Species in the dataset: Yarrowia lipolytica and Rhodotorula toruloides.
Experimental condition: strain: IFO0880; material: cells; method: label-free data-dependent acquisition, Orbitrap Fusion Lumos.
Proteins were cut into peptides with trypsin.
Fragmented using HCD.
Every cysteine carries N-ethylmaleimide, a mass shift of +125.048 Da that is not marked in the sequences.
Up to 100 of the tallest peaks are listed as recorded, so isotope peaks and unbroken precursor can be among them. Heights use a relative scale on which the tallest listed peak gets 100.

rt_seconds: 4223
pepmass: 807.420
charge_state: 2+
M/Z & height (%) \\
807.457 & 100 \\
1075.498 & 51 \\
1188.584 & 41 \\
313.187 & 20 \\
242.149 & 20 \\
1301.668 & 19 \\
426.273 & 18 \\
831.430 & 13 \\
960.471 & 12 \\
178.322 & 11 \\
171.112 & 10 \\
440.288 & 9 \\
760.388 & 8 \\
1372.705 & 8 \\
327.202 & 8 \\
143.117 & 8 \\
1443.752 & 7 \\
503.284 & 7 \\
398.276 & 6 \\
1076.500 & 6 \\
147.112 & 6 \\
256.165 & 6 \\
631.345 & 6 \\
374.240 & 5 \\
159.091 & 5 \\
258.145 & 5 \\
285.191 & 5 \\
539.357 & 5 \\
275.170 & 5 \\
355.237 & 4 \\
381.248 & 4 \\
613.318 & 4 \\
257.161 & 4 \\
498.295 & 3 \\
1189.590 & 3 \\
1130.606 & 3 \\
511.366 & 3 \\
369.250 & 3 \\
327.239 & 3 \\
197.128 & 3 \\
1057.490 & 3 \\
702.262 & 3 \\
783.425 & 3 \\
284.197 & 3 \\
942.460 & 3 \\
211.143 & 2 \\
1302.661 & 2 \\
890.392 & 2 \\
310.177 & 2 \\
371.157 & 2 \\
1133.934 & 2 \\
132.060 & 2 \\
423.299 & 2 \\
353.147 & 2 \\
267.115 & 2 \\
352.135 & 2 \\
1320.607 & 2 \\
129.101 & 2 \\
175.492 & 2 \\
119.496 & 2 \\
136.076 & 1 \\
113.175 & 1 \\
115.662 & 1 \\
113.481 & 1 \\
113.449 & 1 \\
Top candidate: AVAALLN[Deamidated]EAEQEVQK 0.99
Calculated monoisotopic mass: 1612.8308 Da
Intensity explained: 64%
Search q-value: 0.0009
From protein: NADH dehydrogenase [ubiquinone] 1 beta subcomplex subunit 9 (FGENESH: predicted gene_12.222, A0A061ATK7)
Taxon: Rhodotorula toruloides
Measured neutral mass: 1612.825 Da
Peak annotations:
1075.498: y9+
1188.584: y10+
313.187: b4+
242.149: b3+
1301.668: y11+
426.273: b5+
831.430: y7+
960.471: y8+
171.112: b2+
760.388: y6+
1372.705: y12+
143.117: a2+
1443.752: y13+
503.284: y4+
398.276: a5+
1076.500: y9+ M+1
147.112: y1+
256.165: internal-AAL
631.345: y5+
374.240: y3+
258.145: y2-NH3+
285.191: a4+
539.357: b6+
275.170: y2+
355.237: internal-VAAL
613.318: y5-H2O+
257.161: y2-H2O+
1189.590: y10+ M+1
511.366: a6+
369.250: internal-AALL
1057.490: y9-H2O+
783.425: b8+
942.460: y8-H2O+
1302.661: y11+ M+1
129.101: y1-H2O+